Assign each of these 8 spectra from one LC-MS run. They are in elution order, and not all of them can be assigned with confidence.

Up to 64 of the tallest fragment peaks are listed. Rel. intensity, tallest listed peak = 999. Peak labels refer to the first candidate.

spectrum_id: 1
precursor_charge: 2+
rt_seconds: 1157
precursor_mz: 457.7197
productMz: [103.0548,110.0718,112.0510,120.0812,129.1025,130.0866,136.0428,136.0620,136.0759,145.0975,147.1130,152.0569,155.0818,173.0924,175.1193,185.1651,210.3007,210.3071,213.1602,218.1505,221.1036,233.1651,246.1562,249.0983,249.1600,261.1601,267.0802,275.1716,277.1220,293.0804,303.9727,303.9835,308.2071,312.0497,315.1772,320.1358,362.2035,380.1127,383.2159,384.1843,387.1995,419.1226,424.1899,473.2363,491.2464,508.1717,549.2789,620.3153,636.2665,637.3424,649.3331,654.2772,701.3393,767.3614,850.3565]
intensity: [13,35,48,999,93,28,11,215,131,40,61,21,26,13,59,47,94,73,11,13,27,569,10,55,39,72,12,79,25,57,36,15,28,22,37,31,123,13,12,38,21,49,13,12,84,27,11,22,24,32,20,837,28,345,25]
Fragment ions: 147.1130 [y1 +K], 218.1505 [y2 +A], 275.1716 [y3 +G], 362.2035 [y4 +S], 491.2464 [y5 +E], 654.2772 [y6 +M(+31.99)], 767.3614 [y7 +I], 384.1843 [y7++], 261.1601 [b2 +FI], 424.1899 [b3 +M(+31.99)], 129.1025 [y1-H2O], 130.0866 [y1-NH3], 173.0924 [y4-NH3++], 473.2363 [y5-H2O], 636.2665 [y6-H2O], 233.1651 [a2], 277.1220 [internal-IM(+31.99)], 293.0804 [internal-M(+31.99)E], 380.1127 [internal-M(+31.99)ES], 120.0812 [immonium F]
Leading candidate: FIM(+31.99)ESGAK
P(correct): 90%
Monoisotopic mass: 913.4215 Da
Measured neutral mass: 913.425 Da
Stretches of unproven order: none

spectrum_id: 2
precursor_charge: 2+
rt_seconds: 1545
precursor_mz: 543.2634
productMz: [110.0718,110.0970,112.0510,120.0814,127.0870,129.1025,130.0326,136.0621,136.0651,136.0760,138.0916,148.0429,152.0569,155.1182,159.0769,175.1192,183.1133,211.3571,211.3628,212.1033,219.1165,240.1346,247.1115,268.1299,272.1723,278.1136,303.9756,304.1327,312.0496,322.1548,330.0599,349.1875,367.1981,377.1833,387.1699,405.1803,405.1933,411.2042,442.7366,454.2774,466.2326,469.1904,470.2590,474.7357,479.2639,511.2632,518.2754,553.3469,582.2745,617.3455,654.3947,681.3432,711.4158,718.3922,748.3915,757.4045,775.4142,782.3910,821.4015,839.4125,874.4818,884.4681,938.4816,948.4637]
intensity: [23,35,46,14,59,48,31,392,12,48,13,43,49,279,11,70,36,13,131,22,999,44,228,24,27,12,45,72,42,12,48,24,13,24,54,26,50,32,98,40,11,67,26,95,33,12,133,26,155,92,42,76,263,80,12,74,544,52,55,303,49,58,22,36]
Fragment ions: 175.1192 [y1 +R], 469.1904 [y3 +M(+31.99)M], 582.2745 [y4 +I], 681.3432 [y5 +V], 782.3910 [y6 +T], 839.4125 [y7 +G], 938.4816 [y8 +V], 247.1115 [b2 +M(+15.99)V], 304.1327 [b3 +G], 405.1803 [b4 +T], 821.4015 [y7-H2O], 411.2042 [y7-H2O++], 183.1133 [b2-CH4SO], 240.1346 [b3-CH4SO], 387.1699 [b4-H2O], 219.1165 [a2], 377.1833 [a4], 511.2632 [prec-CH4SO++]
Leading candidate: M(+15.99)VGTVIM(+31.99)MR
P(correct): 45%
Close rivals: M(+15.99)VGTVIMM(+31.99)R (45%)
These differ only in where the modification sits.
Measured neutral mass: 1084.512 Da

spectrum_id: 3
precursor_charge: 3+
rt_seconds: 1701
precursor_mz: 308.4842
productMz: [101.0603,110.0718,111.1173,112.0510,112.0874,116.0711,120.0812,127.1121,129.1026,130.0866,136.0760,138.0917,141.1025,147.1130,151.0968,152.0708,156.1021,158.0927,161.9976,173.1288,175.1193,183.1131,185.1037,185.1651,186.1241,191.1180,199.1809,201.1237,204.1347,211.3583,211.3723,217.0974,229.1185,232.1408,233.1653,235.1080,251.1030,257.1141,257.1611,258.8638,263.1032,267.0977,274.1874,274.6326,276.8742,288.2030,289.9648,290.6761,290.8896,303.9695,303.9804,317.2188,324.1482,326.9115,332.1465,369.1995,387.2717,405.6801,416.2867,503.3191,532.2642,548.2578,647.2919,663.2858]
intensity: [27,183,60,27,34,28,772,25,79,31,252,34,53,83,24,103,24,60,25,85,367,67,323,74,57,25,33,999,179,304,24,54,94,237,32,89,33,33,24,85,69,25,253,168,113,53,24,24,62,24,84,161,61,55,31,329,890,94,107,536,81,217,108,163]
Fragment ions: -
Leading candidate: unassigned
Measured neutral mass: 922.431 Da

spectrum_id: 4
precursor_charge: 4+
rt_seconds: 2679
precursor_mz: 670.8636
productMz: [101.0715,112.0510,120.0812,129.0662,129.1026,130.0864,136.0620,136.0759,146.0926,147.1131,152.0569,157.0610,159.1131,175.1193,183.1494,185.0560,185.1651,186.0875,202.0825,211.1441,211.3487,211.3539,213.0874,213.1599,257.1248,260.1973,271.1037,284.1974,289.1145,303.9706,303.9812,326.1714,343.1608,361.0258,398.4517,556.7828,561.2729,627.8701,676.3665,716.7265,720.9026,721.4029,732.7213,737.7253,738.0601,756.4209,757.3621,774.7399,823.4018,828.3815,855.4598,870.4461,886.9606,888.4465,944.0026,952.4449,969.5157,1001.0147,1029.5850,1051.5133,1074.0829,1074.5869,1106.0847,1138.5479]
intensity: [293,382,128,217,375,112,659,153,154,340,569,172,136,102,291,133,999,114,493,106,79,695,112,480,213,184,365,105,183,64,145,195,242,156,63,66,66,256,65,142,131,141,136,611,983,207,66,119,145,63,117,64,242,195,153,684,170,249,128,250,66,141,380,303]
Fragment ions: 147.1131 [y1 +K], 1029.5850 [y9], 627.8701 [y11++ +PK], 720.9026 [y13++ +GE], 756.4209 [y14++ +A], 886.9606 [y16++ +NM(+15.99)], 1001.0147 [y18++ +DI], 1106.0847 [y20++ +PL], 737.7253 [y20+++], 213.1599 [b2 +VI], 284.1974 [b3 +A], 129.1026 [y1-H2O], 130.0864 [y1-NH3], 1074.0829 [y20-CH4SO++], 185.1651 [a2], 257.1248 [internal-AGQ], 326.1714 [internal-PLD], 343.1608 [internal-DIN], 101.0715 [immonium Q], 136.0759 [immonium Y], 721.4029 [y13++ isotope], 738.0601 [y20+++ isotope], 1074.5869 [y20-CH4SO++ isotope]
Leading candidate: VIAGQPLDINM(+15.99)AGEPKPYRPKPGSK via the M+1 peak
P(correct): 85%
Monoisotopic mass: 2678.4214 Da
Measured neutral mass: 2679.425 Da (M+1 peak)
Stretches of unproven order: V1-I2, G4-Q5, P6-L7, D8-I9, N10-M11, G13-E14, P15-K16, P17-S24

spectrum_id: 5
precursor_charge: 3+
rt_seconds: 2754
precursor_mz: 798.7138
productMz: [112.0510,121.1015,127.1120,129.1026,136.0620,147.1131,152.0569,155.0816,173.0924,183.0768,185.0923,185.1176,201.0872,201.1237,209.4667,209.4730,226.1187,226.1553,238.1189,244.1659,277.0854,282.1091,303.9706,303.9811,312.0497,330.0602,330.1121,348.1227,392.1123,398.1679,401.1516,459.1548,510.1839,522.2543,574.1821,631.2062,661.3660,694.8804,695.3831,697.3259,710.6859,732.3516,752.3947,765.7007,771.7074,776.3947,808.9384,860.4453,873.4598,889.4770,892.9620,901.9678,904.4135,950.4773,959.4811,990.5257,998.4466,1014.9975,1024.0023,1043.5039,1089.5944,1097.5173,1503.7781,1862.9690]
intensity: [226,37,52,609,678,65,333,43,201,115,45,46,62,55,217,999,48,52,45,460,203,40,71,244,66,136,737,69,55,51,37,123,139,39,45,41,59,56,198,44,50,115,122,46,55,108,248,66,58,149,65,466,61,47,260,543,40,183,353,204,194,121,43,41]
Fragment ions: 147.1131 [y1 +K], 244.1659 [y2 +P], 661.3660 [y5 +W(+31.99)AK], 776.3947 [y6 +D], 889.4770 [y7 +L], 990.5257 [y8 +T], 1089.5944 [y9 +V], 694.8804 [y12++ +GNK], 1503.7781 [y13 +D], 752.3947 [y13++], 808.9384 [y14++ +I], 873.4598 [y15++ +E], 901.9678 [y16++ +G], 959.4811 [y17++ +D], 1024.0023 [y18++ +E], 1097.5173 [y19++ +M(+15.99)], 201.0872 [b2 +EA], 348.1227 [b3 +M(+15.99)], 129.1026 [y1-H2O], 226.1553 [y2-H2O], 892.9620 [y16-H2O++], 950.4773 [y17-H2O++], 1014.9975 [y18-H2O++], 183.0768 [b2-H2O], 330.1121 [b3-H2O], 459.1548 [b4-H2O], 574.1821 [b5-H2O], 631.2062 [b6-H2O], 173.0924 [a2], 201.1237 [internal-VT], 277.0854 [internal-M(+15.99)E], 392.1123 [internal-M(+15.99)ED]
Leading candidate: EAM(+15.99)EDGEIDGNKVTLDW(+31.99)AKPK
P(correct): 90%
Monoisotopic mass: 2393.1057 Da
Measured neutral mass: 2393.120 Da
Stretches of unproven order: E1-A2, G10-K12, W17-K19

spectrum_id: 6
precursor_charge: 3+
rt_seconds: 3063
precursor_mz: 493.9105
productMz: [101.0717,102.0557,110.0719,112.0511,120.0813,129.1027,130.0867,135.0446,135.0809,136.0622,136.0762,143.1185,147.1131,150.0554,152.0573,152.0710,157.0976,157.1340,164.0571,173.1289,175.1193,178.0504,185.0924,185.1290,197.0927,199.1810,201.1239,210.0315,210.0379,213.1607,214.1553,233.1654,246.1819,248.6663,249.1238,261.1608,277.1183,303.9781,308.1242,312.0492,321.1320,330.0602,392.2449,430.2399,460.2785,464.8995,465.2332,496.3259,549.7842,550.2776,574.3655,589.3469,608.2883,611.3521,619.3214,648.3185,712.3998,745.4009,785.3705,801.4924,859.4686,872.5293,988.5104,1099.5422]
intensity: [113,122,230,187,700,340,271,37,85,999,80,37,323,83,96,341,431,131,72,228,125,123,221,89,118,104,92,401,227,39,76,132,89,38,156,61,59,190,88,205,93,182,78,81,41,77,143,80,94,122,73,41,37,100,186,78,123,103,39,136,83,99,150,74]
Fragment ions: -
Leading candidate: no peptide assigned
Measured neutral mass: 1478.710 Da

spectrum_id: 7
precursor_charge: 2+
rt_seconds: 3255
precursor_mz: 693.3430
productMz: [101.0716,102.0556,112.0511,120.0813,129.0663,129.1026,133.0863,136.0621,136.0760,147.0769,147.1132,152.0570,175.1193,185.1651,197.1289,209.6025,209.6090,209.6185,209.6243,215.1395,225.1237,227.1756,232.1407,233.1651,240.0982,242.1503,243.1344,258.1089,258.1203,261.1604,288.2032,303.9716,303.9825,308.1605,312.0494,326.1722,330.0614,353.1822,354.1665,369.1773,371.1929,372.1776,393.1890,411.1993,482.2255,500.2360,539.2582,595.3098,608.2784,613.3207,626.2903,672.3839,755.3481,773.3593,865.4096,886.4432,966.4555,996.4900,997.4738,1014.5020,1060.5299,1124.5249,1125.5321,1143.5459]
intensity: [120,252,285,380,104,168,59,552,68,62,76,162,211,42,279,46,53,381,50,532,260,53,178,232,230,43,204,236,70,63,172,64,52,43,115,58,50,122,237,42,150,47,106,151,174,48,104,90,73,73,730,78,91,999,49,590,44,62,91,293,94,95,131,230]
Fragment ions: 175.1193 [y1 +R], 288.2032 [y2 +L], 865.4096 [y7], 966.4555 [y8 +T], 1124.5249 [y10 +GT], 261.1604 [b2 +FL], 1060.5299 [y10-CH4SO], 233.1651 [a2], 120.0813 [immonium F], 1125.5321 [y10 isotope]
Leading candidate: FLGTTDM(+15.99)SIDLR via the M+1 peak
P(correct): 65%
Measured neutral mass: 1384.671 Da (M+1 peak)

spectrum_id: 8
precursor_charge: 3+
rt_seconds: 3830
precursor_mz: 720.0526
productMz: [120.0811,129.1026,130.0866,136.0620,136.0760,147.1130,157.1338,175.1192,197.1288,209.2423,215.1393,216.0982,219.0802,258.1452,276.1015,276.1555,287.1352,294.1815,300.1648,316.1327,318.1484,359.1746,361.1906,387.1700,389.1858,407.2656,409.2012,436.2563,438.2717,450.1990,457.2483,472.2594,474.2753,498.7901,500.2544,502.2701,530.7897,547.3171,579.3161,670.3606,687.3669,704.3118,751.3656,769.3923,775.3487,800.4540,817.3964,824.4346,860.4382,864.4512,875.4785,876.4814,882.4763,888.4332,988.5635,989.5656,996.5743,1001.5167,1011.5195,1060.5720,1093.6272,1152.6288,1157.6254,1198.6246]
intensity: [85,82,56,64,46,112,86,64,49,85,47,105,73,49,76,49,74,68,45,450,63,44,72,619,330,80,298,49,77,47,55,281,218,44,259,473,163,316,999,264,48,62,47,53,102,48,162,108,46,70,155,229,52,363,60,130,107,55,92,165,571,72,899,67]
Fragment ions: 147.1130 [y1 +K], 276.1555 [y2 +E], 751.3656 [y6], 864.4512 [y7 +I], 1060.5720 [y9 +PV], 530.7897 [y9++], 1157.6254 [y10 +P], 579.3161 [y10++], 817.3964 [b8], 888.4332 [b9 +A], 1001.5167 [b10 +I], 129.1026 [y1-H2O], 130.0866 [y1-NH3], 258.1452 [y2-H2O], 687.3669 [y6-CH4SO], 800.4540 [y7-CH4SO], 996.5743 [y9-CH4SO], 498.7901 [y9-CH4SO++], 1093.6272 [y10-CH4SO], 547.3171 [y10-CH4SO++], 316.1327 [b3-H2O], 387.1700 [b4-H2O], 500.2544 [b5-H2O], 860.4382 [a9], 197.1288 [internal-PV], 215.1393 [internal-TL], 216.0982 [internal-NT], 294.1815 [internal-PPV], 407.2656 [internal-IPPV], 457.2483 [internal-PVIM(+15.99)]
Leading candidate: IGM(+31.99)AIPAMAIPPVIM(+15.99)NTLEK
P(correct): 40%
Measured neutral mass: 2157.136 Da

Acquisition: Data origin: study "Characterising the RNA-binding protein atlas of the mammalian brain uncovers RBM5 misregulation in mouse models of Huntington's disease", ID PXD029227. The sample was prepared from Mus musculus. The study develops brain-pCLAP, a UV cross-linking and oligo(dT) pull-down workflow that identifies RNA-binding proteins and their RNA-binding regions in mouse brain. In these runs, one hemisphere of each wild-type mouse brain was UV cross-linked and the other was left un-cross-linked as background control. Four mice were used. Conditions of this sample: material: brain hemisphere dissociated cells; genotype: wild type (R6/2 littermate); treatment: UV cross-linked (254 nm); extract: oligo(dT) pull-down of RNA-bound peptides; method: Q Exactive HF, C18 nanoLC, DDA. The proteins had been digested by trypsin. For these spectra the fragmentation method was HCD.